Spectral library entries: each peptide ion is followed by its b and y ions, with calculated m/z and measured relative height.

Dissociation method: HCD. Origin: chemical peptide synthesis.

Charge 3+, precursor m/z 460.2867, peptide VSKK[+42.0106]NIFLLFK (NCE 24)
147.113 4 y1
187.108 3 b2
294.181 9 y2
300.179 3 b5++
334.213 9 y5++
356.721 6 b6++
407.265 10 y3
430.255 3 b7++
485.308 1 b4
486.797 2 b8++
520.349 20 y4
596.876 13 y9++
599.351 6 b5
640.392 100 y10++
667.418 33 y5
712.435 5 b6
780.502 3 y6
859.504 2 b7
894.545 3 y7
972.588 1 b8
1064.650 3 y8

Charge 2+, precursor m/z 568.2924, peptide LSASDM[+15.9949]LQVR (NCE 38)
175.119 100 y1
201.123 54 b2
272.160 5 b3
274.187 44 y2
331.686 7 y5++
359.193 1 b4
389.200 6 y6++
402.246 56 y3
432.716 7 y7++
515.330 71 y4
621.255 1 b6
662.365 44 y5
777.392 38 y6
864.424 63 y7
935.461 40 y8
1022.494 74 y9

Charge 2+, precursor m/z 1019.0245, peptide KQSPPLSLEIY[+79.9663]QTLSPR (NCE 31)
175.119 2 y1
257.161 4 b2
272.172 9 y2
344.193 11 b3
359.204 11 y3
472.288 3 y4
573.336 5 y5
651.382 2 b6
701.394 1 y6
738.414 2 b7
798.905 7 y13++
847.432 100 y14++
851.499 5 b8
890.948 7 y15++
944.424 7 y7
980.541 2 b9
1057.508 9 y8
1186.550 5 y9
1299.634 10 y10
1386.667 16 y11
1499.750 2 y12
1596.803 11 y13
1693.856 12 y14
1780.888 5 y15